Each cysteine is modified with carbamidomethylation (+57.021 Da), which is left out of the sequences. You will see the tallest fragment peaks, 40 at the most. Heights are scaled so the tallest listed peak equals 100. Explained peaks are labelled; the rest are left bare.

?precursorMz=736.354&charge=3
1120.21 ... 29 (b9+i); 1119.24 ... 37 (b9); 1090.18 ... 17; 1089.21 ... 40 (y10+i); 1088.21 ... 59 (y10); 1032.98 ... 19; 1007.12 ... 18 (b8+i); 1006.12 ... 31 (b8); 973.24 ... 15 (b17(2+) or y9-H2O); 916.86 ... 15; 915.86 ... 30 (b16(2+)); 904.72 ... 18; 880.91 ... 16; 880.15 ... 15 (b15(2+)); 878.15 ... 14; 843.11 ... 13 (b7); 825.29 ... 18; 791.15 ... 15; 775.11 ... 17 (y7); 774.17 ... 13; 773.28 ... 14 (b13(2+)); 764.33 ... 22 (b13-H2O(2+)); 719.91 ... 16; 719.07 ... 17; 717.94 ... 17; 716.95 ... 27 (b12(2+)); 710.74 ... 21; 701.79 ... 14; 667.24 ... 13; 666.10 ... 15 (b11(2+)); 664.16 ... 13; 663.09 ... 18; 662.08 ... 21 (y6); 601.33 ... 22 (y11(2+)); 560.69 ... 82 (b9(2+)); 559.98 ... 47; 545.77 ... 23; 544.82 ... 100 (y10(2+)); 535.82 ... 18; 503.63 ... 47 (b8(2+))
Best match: RGEEEEIYLPDTIDVADSR - 0.99
Calculated monoisotopic mass: 2206.0390 Da; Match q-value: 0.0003; Precursor neutral mass: 2206.040 Da; Stretches of unproven order: R1-I7, P10-D11, D14-V15, D17-R19

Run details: The protease used was trypsin. Fragmentation method: CID. Fragment tolerance: 0.5 m/z.